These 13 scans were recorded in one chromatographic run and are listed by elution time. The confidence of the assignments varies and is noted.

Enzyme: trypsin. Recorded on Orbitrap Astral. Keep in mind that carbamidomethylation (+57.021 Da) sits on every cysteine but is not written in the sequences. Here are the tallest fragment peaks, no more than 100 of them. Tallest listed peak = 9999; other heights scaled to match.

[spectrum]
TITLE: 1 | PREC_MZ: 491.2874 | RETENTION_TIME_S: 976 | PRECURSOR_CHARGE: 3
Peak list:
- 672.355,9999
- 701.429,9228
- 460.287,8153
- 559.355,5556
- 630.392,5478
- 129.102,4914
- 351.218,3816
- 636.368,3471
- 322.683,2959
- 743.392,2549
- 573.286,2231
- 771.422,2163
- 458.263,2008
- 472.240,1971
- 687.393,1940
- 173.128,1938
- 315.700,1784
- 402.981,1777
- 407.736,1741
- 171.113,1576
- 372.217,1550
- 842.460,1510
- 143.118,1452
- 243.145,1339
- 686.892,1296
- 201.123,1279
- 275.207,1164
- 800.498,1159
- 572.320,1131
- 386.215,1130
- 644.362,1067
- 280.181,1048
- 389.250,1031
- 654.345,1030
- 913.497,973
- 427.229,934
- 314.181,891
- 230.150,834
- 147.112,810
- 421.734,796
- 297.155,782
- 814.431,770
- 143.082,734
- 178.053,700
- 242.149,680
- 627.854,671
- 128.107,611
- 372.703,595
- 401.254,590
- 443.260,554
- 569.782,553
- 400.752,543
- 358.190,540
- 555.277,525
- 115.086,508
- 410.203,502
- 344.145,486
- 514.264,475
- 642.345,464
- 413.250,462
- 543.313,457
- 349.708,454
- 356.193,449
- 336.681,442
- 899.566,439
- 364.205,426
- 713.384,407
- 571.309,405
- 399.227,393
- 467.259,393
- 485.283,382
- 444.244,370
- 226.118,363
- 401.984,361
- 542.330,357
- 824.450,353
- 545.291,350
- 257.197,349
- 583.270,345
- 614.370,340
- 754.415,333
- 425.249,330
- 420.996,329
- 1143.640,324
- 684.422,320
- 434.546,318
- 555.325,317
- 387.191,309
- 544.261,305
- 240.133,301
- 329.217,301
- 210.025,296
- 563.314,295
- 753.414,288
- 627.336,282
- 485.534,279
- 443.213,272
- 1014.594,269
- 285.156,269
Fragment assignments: 147.11 = y1 +K, 275.21 = y2 +K, 389.25 = y3 +N, 460.29 = y4 +A, 559.36 = y5 +V, 280.18 = y5^2+, 630.39 = y6 +A, 315.70 = y6^2+, 701.43 = y7 +A, 351.22 = y7^2+, 800.50 = y8 +V, 400.75 = y8^2+, 899.57 = y9 +V, 1014.59 = y10 +D, 1143.64 = y11 +E, 572.32 = y11^2+, 636.37 = y12^2+ +K, 686.89 = y13^2+ +T, 201.12 = b2 +VT, 329.22 = b3 +K, 458.26 = b4 +E, 573.29 = b5 +D, 672.36 = b6 +V, 336.68 = b6^2+, 771.42 = b7 +V, 386.22 = b7^2+, 842.46 = b8 +A, 421.73 = b8^2+, 913.50 = b9 +A, 129.10 = y1-18, 257.20 = y2-18, 443.26 = y4-17, 542.33 = y5-17, 563.31 = y11-18^2+, 627.85 = y12-17^2+, 555.28 = b5-18, 654.35 = b6-18, 753.41 = b7-18, 824.45 = b8-18, 173.13 = a2, 545.29 = a5, 644.36 = a6, 485.28 = parent-18^3+, 115.09 = int AA-28, 143.08 = int AA, 143.12 = int VA-28, 171.11 = int VA, 230.15 = int TK, 242.15 = int VAA, 243.15 = int NK, 285.16 = int VAN, 314.18 = int ANK, 344.15 = int EDV, 356.19 = int AVAN, 413.25 = int VANK, 443.21 = int EDVV, 472.24 = int KEDV, 687.39 = y13^2+ 13C
Best candidate: VTKEDVVAAVANKK (firm)
Elemental formula: C64H114N18O21
Calculated mass: 1470.8406 Da
Error: -0.2 ppm

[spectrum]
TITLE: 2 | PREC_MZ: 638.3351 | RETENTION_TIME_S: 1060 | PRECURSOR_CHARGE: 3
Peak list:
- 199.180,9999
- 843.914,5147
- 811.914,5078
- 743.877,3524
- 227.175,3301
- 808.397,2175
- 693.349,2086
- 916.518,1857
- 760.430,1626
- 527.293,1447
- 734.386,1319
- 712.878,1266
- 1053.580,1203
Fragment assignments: 760.43 = y8, 916.52 = y10 +GV, 1053.58 = y11 +H, 527.29 = y11^2+, 693.35 = y15^2+, 743.88 = y16^2+ +T, 808.40 = y17^2+ +E, 843.91 = y18^2+ +A, 227.18 = b2 +LI, 811.91 = y18-64^2+, 199.18 = a2
Best candidate: LIAETGAGM[Oxidation]HGVATATVAAR (tentative); else IIAETGAGM[Oxidation]HGVATATVAAR (tentative)
I/L variants: identical fragment masses.

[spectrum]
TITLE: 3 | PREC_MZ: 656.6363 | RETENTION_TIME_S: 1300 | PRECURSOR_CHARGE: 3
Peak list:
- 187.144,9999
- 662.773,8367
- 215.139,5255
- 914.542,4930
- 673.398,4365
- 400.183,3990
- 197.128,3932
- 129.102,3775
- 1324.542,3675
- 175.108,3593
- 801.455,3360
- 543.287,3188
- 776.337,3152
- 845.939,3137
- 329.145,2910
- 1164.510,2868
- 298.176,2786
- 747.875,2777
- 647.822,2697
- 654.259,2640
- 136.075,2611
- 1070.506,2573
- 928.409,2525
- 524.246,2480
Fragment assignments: 524.25 = y4, 1164.51 = y10, 1324.54 = y11 +C, 662.77 = y11^2+, 776.34 = y13^2+ +NI, 215.14 = b2 +IT, 654.26 = y11-17^2+, 197.13 = b2-18, 298.18 = b3-18, 187.14 = a2, 136.08 = imm(Y)
Best candidate: ITTTNICGSDLHMYEGR (good)
Elemental formula: C81H130N24O29S2
Calculated mass: 1966.8877 Da
Error: -0.3 ppm

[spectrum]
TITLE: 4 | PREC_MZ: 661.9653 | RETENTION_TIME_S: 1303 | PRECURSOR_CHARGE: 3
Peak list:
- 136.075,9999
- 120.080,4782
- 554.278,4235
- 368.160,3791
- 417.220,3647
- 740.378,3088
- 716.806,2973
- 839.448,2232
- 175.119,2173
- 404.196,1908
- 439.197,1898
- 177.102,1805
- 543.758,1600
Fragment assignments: 175.12 = y1 +R, 417.22 = y4 +GAN, 554.28 = y5 +H, 740.38 = y7 +SV, 839.45 = y8 +V, 543.76 = y10^2+ +SC, 716.81 = y13^2+ +GEC, 368.16 = b3 +GFY, 439.20 = b4 +A, 177.10 = a2, 120.08 = imm(F), 136.08 = imm(Y)
Best candidate: GFYAIGECSCVSVHGANR (firm)
Elemental formula: C83H126N26O27S2
Calculated mass: 1982.8727 Da
Error: +0.7 ppm

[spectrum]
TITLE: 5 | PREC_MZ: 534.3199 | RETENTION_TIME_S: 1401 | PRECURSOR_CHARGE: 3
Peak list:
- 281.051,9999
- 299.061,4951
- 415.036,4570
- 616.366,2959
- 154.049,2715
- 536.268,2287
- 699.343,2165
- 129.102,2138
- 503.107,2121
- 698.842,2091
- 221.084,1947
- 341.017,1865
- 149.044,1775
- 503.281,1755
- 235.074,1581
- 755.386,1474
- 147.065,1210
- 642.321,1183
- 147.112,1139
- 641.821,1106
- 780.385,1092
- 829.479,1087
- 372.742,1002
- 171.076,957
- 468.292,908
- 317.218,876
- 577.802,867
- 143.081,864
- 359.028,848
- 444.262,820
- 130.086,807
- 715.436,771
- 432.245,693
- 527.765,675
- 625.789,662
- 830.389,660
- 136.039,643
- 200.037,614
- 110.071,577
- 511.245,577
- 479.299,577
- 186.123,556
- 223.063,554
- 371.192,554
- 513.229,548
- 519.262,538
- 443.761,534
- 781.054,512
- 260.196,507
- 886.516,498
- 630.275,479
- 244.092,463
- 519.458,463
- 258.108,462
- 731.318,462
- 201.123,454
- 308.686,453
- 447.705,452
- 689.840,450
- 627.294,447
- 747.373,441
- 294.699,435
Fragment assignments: 147.11 = y1 +K, 317.22 = y3 +AV, 432.25 = y4 +D, 503.28 = y5 +A, 616.37 = y6 +L, 308.69 = y6^2+, 715.44 = y7 +V, 829.48 = y8 +N, 129.10 = b2^2+ +KK, 886.52 = b8, 443.76 = b8^2+, 130.09 = y1-17
Best candidate: KKM[Oxidation]LVGVNVLADAVK (firm)
Elemental formula: C71H129N19O20S
Calculated mass: 1599.9382 Da
Error: -0.2 ppm

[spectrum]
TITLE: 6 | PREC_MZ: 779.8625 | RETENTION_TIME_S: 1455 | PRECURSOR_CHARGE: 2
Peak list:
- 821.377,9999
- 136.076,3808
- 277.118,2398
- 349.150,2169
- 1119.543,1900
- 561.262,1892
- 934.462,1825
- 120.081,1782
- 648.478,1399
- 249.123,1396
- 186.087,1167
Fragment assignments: 561.26 = y5, 821.38 = y7 +PY, 934.46 = y8 +L, 1119.54 = y10 +GQ, 277.12 = b2 +EF, 249.12 = a2, 186.09 = int GQ, 349.15 = int YGQ, 120.08 = imm(F), 136.08 = imm(Y)
Best candidate: EFYGQLPYPDSSR (good)
Elemental formula: C71H99N17O23
Calculated mass: 1557.7100 Da
Error: +0.3 ppm

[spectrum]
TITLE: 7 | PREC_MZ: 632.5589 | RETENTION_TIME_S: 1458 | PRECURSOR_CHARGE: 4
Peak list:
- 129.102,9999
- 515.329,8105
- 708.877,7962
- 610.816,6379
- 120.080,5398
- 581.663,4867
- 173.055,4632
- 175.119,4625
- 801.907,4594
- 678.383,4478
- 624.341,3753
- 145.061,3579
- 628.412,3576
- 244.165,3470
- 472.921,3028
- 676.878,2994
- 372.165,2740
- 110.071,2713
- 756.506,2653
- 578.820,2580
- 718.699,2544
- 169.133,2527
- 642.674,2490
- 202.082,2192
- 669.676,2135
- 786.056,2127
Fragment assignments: 175.12 = y1 +R, 515.33 = y5, 628.41 = y6 +I, 756.51 = y7 +K, 610.82 = y11^2+, 708.88 = y13^2+ +PV, 472.92 = y13^3+, 801.91 = y15^2+ +GE, 669.68 = y18^3+ +EFK, 718.70 = y19^3+ +F, 173.06 = b2 +DG, 578.82 = y11-64^2+, 676.88 = y13-64^2+, 145.06 = a2, 202.08 = int SN, 120.08 = imm(F)
Best candidate: DGSNFEFKGEPVM[Oxidation]DSDKIGIAVR (good)
Elemental formula: C109H171N29O38S
Calculated mass: 2526.2061 Da
Error: +0.2 ppm

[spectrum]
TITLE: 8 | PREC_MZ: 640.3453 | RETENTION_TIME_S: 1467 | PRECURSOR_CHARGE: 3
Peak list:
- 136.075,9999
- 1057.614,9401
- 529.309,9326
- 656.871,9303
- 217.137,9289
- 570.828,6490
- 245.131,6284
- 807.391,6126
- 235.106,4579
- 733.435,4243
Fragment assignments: 733.44 = y6, 1057.61 = y10, 529.31 = y10^2+, 656.87 = y13^2+ +PGT, 245.13 = b2 +MI, 570.83 = y11-18^2+, 217.14 = a2, 235.11 = int YA, 136.08 = imm(Y)
Best candidate: MIYAQPGTPGAVVSFKPR (tentative)

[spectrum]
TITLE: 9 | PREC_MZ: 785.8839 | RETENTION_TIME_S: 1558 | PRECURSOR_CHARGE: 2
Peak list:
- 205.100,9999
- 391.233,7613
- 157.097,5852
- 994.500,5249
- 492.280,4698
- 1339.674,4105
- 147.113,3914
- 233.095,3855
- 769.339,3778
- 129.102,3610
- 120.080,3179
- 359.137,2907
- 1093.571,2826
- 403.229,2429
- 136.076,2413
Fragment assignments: 147.11 = y1 +K, 391.23 = y3 +PF, 492.28 = y4 +T, 994.50 = y9, 1093.57 = y10 +V, 233.10 = b2 +TM, 129.10 = y1-18, 359.14 = b4-18, 205.10 = a2, 120.08 = imm(F)
Best candidate: TMGSTVSACLATPFK (good)
Elemental formula: C67H111N17O22S2
Calculated mass: 1569.7531 Da
Error: +0.1 ppm

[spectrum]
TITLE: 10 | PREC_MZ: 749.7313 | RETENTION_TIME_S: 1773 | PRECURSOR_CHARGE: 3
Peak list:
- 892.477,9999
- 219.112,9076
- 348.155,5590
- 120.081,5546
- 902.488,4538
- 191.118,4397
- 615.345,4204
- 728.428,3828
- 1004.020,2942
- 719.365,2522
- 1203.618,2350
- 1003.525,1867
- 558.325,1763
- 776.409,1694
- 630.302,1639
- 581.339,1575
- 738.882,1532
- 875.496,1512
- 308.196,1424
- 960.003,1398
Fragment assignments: 558.33 = y6, 615.35 = y7 +G, 728.43 = y8 +L, 875.50 = y9 +F, 902.49 = y18^2+, 960.00 = y19^2+ +D, 1003.53 = y20^2+ +S, 630.30 = b13^2+, 120.08 = imm(F), 1004.02 = y20^2+ 13C
Best candidate: AGLSDPSRPSGSFLFLGPTGVGK (good)
Elemental formula: C101H159N27O31
Calculated mass: 2246.1695 Da
Error: +1.1 ppm

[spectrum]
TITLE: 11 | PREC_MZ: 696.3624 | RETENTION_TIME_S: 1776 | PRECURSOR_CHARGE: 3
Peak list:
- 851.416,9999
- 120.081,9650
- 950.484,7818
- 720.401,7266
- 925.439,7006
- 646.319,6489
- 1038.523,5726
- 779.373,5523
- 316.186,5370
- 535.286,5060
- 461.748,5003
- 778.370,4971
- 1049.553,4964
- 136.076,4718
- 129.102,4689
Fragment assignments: 535.29 = y5, 778.37 = y7 +DQ, 925.44 = y8 +F, 1038.52 = y9 +L, 851.42 = b7, 950.48 = b8 +V, 1049.55 = b9 +V, 129.10 = y1-18, 646.32 = y6-17, 120.08 = imm(F), 136.08 = imm(Y)
Best candidate: NLHPQFNVVLFDQPYAGK (good)
Elemental formula: C98H143N25O26
Calculated mass: 2086.0636 Da
Error: +0.8 ppm

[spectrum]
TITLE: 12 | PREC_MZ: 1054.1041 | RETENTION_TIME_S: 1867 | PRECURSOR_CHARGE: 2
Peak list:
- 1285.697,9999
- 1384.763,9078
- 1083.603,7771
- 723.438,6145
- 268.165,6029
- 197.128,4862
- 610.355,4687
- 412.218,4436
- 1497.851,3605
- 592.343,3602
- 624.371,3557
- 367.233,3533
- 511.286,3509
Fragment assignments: 1083.60 = y10, 1285.70 = y12 +TT, 1384.76 = y13 +V, 1497.85 = y14 +I, 197.13 = b2 +VP, 367.23 = b4 +VA, 511.29 = b6 +GS, 610.36 = b7 +V, 723.44 = b8 +I, 592.34 = b7-18, 268.17 = int PVA, 412.22 = int PVAGS
Best candidate: VPVAGSVIVTTPQDLALLDAK (good)
Elemental formula: C95H163N23O30
Calculated mass: 2106.1936 Da
Error: +0.0 ppm

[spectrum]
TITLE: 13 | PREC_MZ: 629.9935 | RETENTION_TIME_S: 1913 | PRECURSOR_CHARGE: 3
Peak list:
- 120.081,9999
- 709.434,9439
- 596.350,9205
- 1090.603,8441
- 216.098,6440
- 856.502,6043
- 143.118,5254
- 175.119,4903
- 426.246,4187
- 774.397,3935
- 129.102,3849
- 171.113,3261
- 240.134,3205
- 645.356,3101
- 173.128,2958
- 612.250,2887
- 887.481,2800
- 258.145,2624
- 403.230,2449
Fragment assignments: 175.12 = y1 +R, 403.23 = y3 +ID, 645.36 = y5 +EL, 774.40 = y6 +E, 887.48 = y7 +L, 216.10 = b2 +SQ
Best candidate: SQVSGSIDLNLEELIDR (good)
Elemental formula: C79H134N22O31
Calculated mass: 1886.9585 Da
Error: +0.1 ppm
Probably co-isolated: AVSFFLGLPGPR, charge 2, m/z 630.86; its peaks: 171.11 = b2, 258.15 = b3, 426.25 = y4, 596.35 = y6, 709.43 = y7, 856.50 = y8, 1090.60 = y10